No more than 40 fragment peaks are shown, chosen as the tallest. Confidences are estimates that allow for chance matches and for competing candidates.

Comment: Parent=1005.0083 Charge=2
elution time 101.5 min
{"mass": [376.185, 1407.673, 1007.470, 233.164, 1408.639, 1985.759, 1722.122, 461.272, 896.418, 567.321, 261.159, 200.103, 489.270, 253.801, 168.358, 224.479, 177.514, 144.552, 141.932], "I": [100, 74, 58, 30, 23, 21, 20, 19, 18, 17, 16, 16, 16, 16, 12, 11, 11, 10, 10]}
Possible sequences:
1. FLDIITGELPDSMTTVEK (fairly confident)
Formula: C89H145N19O31S; Cleavages seen: 5 of 17; Source protein: Nucleoporin NUP120 (NUP120, P35729); Protein positions: 532-549; Taxon: Saccharomyces cerevisiae
Interpreted peaks:
233.164	a2+
261.159	b2+
376.185	b3+
461.272	a4+
489.270	b4+
1007.470	y9+
1407.673	y13+

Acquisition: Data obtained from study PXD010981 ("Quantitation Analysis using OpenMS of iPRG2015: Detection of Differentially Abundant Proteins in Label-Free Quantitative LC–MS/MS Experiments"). Species: Saccharomyces cerevisiae. Conditions of this sample: strain: S288c (ATCC 204508); material: tryptic digest of whole cells with spiked-in protein digests; spike-in mixture: sample 1. Enzyme used for proteolysis: trypsin. Instrument used: Q Exactive. Fragmentation used: HCD.